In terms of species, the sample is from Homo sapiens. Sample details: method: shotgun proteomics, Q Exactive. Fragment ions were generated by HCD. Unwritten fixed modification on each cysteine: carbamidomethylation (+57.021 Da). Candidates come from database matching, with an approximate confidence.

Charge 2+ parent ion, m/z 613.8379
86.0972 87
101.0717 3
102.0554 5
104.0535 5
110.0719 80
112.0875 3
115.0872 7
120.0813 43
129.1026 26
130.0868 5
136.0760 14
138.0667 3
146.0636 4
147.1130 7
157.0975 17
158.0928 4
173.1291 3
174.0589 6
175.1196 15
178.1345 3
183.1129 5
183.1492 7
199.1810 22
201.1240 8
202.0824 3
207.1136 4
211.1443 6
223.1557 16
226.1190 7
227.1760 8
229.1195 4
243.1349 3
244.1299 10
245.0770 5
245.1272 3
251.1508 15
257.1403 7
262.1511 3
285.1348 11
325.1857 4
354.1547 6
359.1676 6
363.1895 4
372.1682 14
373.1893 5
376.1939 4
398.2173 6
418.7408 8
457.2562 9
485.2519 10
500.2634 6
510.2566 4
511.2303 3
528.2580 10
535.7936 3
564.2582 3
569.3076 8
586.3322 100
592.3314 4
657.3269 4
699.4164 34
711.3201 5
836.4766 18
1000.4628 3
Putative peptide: (carb)-ISFHLPINSR
Confidence in the match: confident
Mods: carbamylation on the N-terminus | Error: +3.7 ppm | Species: Homo sapiens | Precursor neutral mass: 1225.661 Da | Stretches of unproven order: P6-I7
Annotated peaks: 175.1196 is y1; 262.1511 is y2; 376.1939 is y3; 586.3322 is y5; 699.4164 is y6; 836.4766 is y7; 418.7408 is y7^2; 535.7936 is y9^2; 157.0975 is b1; 244.1299 is b2; 528.2580 is b4; 158.0928 is y1-NH3; 245.1272 is y2-NH3; 359.1676 is y3-NH3; 569.3076 is y5-NH3; 226.1190 is b2-H2O; 373.1893 is b3-H2O; 129.1026 is a1; 500.2634 is a4; 183.1492 is internal LP-CO; 202.0824 is internal NS; 211.1443 is internal LP; 223.1557 is internal HL-CO; 251.1508 is internal HL; 257.1403 is internal FH-CO; 285.1348 is internal FH; 325.1857 is internal PIN; 354.1547 is internal SFH-H2O; 372.1682 is internal SFH; 398.2173 is internal FHL; 485.2519 is internal SFHL; 86.0972 is imm(L/I); 110.0719 is imm(H); 112.0875 is imm(R-NH3); 120.0813 is imm(F)